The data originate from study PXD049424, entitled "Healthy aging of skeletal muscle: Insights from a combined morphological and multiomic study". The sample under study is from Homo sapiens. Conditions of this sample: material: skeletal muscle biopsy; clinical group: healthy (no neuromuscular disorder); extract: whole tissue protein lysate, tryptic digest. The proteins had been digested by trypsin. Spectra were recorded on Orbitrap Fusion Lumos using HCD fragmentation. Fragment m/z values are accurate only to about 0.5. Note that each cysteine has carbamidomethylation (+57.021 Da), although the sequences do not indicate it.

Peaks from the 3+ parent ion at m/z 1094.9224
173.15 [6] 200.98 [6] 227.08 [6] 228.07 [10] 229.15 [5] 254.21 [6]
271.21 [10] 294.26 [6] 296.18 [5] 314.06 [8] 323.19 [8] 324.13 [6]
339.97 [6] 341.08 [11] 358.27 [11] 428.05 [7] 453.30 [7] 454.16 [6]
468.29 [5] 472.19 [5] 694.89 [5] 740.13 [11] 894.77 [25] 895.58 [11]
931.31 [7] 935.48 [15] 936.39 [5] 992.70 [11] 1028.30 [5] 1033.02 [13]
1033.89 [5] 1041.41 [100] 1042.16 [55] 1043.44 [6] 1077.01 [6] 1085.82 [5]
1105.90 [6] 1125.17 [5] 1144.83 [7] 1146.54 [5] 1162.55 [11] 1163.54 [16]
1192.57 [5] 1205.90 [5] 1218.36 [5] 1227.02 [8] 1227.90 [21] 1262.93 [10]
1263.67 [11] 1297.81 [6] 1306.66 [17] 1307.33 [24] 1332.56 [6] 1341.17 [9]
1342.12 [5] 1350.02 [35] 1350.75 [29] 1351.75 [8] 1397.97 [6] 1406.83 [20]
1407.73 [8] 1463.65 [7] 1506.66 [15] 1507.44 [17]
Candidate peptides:
1) LRSLLSSAENEPPVPLVSN[Deamidated]WRPPQPINNR as its M+1 isotope - outside chance
2) LRSLLSSAEN[Deamidated]EPPVPLVSNWRPPQPINNR as its M+1 isotope - outside chance
3) LRSLLSSAENEPPVPLVSNWRPPQPINNR as its M+2 isotope - outside chance
4) LRSLLSSAENEPPVPLVSNWRPPQPIN[Deamidated]NR as its M+1 isotope - outside chance
The extra dalton could be deamidation or an isotope peak.
Neutral mass: 3281.745 Da (M+1 peak)
Peak labels, assuming the first: 935.48 -> y(8); 468.29 -> y(8) 2+; 1041.41 -> y(18) 2+; 694.89 -> y(18) 3+; 1163.54 -> y(20) 2+; 1227.90 -> y(21) 2+; 1306.66 -> y(23) 2+; 1350.02 -> y(24) 2+; 1406.83 -> y(25) 2+; 1506.66 -> y(27) 2+; 271.21 -> y(2)-H2O; 1341.17 -> y(24)-H2O 2+; 453.30 -> b(4)-NH3; 894.77 -> y(15) 2+ or y(24)-H2O 3+; 992.70 -> b(27)-H2O 3+ or y(17) 2+; 1033.02 -> y(18)-NH3 2+ or y(18)-H2O 2+; 936.39 -> y(8) 13C